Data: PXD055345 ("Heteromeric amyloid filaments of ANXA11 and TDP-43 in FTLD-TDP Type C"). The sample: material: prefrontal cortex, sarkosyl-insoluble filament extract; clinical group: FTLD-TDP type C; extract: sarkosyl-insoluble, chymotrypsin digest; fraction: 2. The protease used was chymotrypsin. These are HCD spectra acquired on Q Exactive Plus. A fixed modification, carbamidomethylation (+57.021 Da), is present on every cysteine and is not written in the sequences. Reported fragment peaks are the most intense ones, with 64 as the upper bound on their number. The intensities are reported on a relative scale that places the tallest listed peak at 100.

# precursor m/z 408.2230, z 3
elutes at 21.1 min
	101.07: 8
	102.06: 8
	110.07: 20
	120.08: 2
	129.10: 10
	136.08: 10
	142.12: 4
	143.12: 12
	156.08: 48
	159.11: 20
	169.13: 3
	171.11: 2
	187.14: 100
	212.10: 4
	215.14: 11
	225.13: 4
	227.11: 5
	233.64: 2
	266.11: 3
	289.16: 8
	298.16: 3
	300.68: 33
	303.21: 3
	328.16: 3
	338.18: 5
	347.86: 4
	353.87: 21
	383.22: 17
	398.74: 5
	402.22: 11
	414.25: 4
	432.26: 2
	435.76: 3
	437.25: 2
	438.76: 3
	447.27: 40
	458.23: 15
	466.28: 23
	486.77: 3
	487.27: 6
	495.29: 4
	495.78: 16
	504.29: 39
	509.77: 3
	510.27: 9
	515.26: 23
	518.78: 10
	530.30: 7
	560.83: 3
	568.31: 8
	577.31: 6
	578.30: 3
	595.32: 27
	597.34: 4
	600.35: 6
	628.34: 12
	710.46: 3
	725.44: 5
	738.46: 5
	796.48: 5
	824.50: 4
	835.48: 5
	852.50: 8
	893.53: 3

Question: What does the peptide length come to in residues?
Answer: Number of residues: 10.

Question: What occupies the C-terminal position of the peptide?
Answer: That is tyrosine (Y).

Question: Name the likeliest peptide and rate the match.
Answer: SVRDGLEKRY
Probability correct: 0.99
Also possible: none close

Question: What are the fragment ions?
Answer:
  338.18 y2 +RY
  466.28 y3 +K
  233.64 y3^2
  595.32 y4 +E
  298.16 y4^2
  383.22 y6^2 +GL
  518.78 y8^2 +RD
  568.31 y9^2 +V
  458.23 b4
  515.26 b5 +G
  628.34 b6 +L
  225.13 y3-NH3^2
  577.31 y4-H2O
  578.30 y4-NH3
  289.16 y4-H2O^2
  509.77 y8-H2O^2
  510.27 y8-NH3^2
  159.11 a2
  487.27 a5
  600.35 a6
  402.22 precursor-H2O^3
  414.25 internal-EKR
  102.06 imm. E
  136.08 imm. Y

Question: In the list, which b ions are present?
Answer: b4, b5 and b6.